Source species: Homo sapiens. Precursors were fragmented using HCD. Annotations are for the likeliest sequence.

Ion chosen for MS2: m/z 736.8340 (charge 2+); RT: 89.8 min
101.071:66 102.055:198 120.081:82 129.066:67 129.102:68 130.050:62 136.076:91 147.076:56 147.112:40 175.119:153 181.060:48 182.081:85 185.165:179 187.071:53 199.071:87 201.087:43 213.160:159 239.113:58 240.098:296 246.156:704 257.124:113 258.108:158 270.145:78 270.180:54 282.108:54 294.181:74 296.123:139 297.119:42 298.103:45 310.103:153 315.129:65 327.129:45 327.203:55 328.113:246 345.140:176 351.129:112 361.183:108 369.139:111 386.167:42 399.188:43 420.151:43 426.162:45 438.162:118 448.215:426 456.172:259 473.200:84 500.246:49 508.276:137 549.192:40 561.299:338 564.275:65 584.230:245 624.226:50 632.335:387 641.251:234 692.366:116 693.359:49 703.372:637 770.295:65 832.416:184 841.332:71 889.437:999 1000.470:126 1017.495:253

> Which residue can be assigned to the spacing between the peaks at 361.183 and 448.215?
Subtraction gives 87.032, which matches the residue mass of serine (S) (87.032).

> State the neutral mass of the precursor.
The calculation (m/z − 1.00728) × 2 returns 1471.653 Da.

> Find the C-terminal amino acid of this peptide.
Arginine, i.e. R.

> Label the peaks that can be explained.
| m/z | ion |
|---|---|
| 175.119 | y1 |
| 246.156 | y2 |
| 361.183 | y3 |
| 448.215 | y4 |
| 561.299 | y5 |
| 632.335 | y6 |
| 703.372 | y7 |
| 832.416 | y8 |
| 889.437 | y9 |
| 1017.495 | y10 |
| 199.071 | b2 |
| 328.113 | b3 |
| 456.172 | b4 |
| 584.230 | b5 |
| 641.251 | b6 |
| 770.295 | b7 |
| 841.332 | b8 |
| 1000.470 | y10-NH3 |
| 500.246 | y10-H2O++ |
| 564.275 | y11-H2O++ |
| 181.060 | b2-H2O |
| 310.103 | b3-H2O |
| 438.162 | b4-H2O |
| 624.226 | b6-NH3 |
| 187.071 | int GE |
| 201.087 | int EA |
| 240.098 | int EQ-H2O |
| 257.124 | int QQ |
| 258.108 | int EQ |
| 297.119 | int QGE-H2O |
| 315.129 | int QGE |
| 327.129 | int SEQ-H2O |
| 345.140 | int SEQ |
| 386.167 | int EQQ |
| 473.200 | int SEQQ |
| 101.071 | immonium Q |
| 102.055 | immonium E |

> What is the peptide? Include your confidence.
  [-17.0265]-QSEQQGEAALSDAR 99%

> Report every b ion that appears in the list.
b2, b3, b4, b5, b6, b7 and b8.